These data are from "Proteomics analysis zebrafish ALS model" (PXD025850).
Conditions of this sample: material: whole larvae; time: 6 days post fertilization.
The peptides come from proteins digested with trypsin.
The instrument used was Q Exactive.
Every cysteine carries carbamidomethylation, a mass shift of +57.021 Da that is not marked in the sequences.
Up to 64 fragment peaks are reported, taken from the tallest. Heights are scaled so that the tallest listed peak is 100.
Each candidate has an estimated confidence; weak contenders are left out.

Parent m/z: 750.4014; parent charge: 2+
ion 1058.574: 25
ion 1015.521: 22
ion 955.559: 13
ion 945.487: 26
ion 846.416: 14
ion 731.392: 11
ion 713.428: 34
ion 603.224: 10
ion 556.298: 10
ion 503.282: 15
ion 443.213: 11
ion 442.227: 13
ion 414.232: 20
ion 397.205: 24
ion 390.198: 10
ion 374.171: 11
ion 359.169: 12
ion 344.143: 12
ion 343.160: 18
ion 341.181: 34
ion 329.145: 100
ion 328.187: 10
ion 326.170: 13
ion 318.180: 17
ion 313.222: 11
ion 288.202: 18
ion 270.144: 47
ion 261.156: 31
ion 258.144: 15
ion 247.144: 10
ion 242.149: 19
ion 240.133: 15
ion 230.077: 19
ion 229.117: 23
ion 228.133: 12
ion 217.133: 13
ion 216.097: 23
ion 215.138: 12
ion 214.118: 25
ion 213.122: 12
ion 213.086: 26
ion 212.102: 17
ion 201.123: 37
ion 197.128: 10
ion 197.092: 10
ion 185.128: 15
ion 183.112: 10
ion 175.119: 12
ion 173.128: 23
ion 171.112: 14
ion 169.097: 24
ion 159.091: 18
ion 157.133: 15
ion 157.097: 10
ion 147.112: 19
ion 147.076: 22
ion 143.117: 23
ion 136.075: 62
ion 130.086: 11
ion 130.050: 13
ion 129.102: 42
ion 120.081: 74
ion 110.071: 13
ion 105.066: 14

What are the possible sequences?
VNDIIVDLDLENK
Chance of being right: 99%
Competing matches: none close

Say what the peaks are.
329.15 [b3]; 129.10 [y1-H2O]; 261.16 [y2]; 945.49 [y8]; 1058.57 [y9]; 214.12 [b2]; 414.23 [a4]; 147.11 [y1]; 343.16 [int. NDI]; 503.28 [y4]; 846.42 [y7]; 442.23 [b4]; 344.14 [int. DLD]; 443.21 [int. VDLD]; 731.39 [y6]; 130.09 [y1-NH3]; 328.19 [int. IVD]; 197.09 [b2-NH3]; 390.20 [y3]